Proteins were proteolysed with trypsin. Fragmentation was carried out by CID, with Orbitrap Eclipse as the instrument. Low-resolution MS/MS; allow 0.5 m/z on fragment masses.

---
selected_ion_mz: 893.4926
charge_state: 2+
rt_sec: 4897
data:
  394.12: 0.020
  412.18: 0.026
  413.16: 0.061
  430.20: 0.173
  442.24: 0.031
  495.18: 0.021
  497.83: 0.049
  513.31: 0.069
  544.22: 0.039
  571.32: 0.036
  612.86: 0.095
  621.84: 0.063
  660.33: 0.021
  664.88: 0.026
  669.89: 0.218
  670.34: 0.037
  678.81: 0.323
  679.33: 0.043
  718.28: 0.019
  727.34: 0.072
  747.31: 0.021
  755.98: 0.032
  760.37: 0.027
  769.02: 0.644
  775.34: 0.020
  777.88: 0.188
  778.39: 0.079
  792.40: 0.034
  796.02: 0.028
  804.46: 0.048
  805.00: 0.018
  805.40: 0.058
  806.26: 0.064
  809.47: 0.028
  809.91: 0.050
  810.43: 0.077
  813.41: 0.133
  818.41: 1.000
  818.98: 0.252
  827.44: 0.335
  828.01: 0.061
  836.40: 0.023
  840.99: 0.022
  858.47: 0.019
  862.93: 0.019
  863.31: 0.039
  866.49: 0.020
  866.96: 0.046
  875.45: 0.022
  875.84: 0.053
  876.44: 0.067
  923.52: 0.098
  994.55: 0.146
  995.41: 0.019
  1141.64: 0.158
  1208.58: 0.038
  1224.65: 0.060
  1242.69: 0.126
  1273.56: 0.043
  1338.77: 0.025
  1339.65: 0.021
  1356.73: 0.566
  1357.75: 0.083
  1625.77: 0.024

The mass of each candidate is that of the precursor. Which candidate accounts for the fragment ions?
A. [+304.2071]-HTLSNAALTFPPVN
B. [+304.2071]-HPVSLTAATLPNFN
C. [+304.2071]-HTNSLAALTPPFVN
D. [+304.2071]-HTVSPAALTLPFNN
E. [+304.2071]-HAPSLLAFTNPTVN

Answer E: [+304.2071]-HAPSLLAFTNPTVN. b and y ion matches: 4 for A, 3 for B, 4 for C, 4 for D and 20 for E.

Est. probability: 99%
Assignments:
818.41	b13-H2O(2+)
769.02	b12-H2O(2+)
1356.73	b10
827.44	b13(2+)
678.81	b10(2+)
669.89	b10-H2O(2+)
777.88	b12(2+)
430.20	y4
1141.64	b8
994.55	b7
1242.69	b9
923.52	b6
612.86	b9-H2O(2+)
1357.75	b10 13C
810.43	b5
513.31	b2
413.16	y4-NH3
1224.65	b9-H2O
1273.56	y12
679.33	b4-H2O
544.22	y5
863.31	y8
442.24	b1
412.18	y4-H2O
1338.77	b10-H2O
495.18	b2-H2O
775.34	y7-NH3
995.41	b7 13C